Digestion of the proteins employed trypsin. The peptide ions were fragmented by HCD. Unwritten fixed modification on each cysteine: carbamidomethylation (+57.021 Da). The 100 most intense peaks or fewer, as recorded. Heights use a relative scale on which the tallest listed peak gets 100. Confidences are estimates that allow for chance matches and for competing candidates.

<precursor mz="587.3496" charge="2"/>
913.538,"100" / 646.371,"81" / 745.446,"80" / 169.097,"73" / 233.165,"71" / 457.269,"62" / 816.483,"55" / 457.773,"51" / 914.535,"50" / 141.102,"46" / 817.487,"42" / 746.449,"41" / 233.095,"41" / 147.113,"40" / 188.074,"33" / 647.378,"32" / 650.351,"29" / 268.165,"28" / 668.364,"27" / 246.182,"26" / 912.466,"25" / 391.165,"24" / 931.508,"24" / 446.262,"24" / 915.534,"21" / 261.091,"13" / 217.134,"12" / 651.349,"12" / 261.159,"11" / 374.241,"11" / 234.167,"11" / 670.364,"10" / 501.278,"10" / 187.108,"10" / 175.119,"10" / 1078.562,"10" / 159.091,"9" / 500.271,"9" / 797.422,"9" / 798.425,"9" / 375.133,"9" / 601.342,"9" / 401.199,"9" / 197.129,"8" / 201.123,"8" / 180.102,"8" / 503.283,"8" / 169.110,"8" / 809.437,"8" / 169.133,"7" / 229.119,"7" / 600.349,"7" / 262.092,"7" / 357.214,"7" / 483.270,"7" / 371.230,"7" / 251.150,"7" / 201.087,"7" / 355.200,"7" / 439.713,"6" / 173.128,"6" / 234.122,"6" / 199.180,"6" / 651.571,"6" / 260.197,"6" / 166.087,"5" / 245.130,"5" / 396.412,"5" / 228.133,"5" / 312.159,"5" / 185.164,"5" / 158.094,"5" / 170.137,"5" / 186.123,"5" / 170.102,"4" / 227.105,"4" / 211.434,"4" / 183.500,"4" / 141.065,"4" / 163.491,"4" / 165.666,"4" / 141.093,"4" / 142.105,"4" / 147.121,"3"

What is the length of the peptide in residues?
It has 11 residues.

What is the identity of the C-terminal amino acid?
K, that is, lysine.

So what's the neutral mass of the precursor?
From (m/z − 1.00728) × 2 we get 1172.685 Da.

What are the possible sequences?
LFPAVSIAEVK
Est. probability: 99%

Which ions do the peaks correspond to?
141.102 internal PA-CO | 142.105 internal PA-CO isotope | 147.113 y1 | 169.097 internal PA | 170.102 internal PA isotope | 173.128 internal SI-CO | 187.108 internal VS | 201.087 internal AE | 201.123 internal SI | 217.134 internal FP-CO | 229.119 internal EV | 233.165 a2 | 234.167 a2 isotope | 245.130 internal FP | 246.182 y2 | 261.159 b2 | 268.165 internal PAV | 355.200 internal PAVS | 357.214 y3-H2O | 371.230 internal AVSI | 446.262 y4 | 457.269 y9++ | 457.773 y9++ isotope | 646.371 y6 | 647.378 y6 isotope | 745.446 y7 | 746.449 y7 isotope | 816.483 y8 | 817.487 y8 isotope | 913.538 y9 | 914.535 y9 isotope | 915.534 y9 2nd isotope

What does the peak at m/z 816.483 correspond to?
Ion y8 is the peak at m/z 816.483: the last 8 residues (AVSIAEVK), charge 1+.

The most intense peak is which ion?
m/z 913.538 represents y9, namely the last 9 residues (PAVSIAEVK), charge 1+.

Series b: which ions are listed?
b2.